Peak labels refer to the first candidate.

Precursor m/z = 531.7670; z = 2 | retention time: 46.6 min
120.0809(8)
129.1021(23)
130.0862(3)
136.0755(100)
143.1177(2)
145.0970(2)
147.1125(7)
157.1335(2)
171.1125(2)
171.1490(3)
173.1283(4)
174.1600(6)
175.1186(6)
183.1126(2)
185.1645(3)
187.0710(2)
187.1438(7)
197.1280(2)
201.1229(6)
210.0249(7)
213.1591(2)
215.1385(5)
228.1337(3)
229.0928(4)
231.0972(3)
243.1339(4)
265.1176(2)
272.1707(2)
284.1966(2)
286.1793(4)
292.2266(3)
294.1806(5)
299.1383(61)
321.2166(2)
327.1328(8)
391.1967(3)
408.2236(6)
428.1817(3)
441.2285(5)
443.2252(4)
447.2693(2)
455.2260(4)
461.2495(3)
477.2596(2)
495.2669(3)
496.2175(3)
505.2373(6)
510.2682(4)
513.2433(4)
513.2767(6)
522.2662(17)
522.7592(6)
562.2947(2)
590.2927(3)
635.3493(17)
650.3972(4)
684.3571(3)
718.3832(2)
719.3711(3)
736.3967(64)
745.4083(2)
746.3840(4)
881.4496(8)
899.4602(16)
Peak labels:
120.0809  immonium F
129.1021  y1-H2O
130.0862  y1-NH3
136.0755  immonium Y
147.1125  y1
187.1438  TL-CO internal
197.1280  TL-H2O internal
215.1385  TL internal
228.1337  LN internal
229.0928  NN internal
265.1176  YT internal
294.1806  y2
299.1383  a2
327.1328  b2
391.1967  y3-NH3
408.2236  y3
428.1817  b3
441.2285  y7-H2O++
443.2252  TLNN internal
505.2373  y4-NH3
522.2662  y4
522.7592  precursor-H2O++
635.3493  y5
718.3832  y6-H2O
719.3711  y6-NH3
736.3967  y6
881.4496  y7-H2O
899.4602  y7
Call: YYTLNNFK
Conf.: very high
Alternative assignments: n/a
Modifications: none; Mass error: +1.2 ppm; Intensity explained: 77%; Bond coverage: 7 of 7; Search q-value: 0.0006; Stretches of unproven order: none

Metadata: The biological source of the sample is Candida albicans. Conditions of this sample: strain: SC5314; material: biofilm-derived extracellular vesicles; medium: RPMI 1640 with HEPES; time: 48 h biofilm growth. The enzyme used for digestion was trypsin. Acquisition instrument: Q Exactive HF.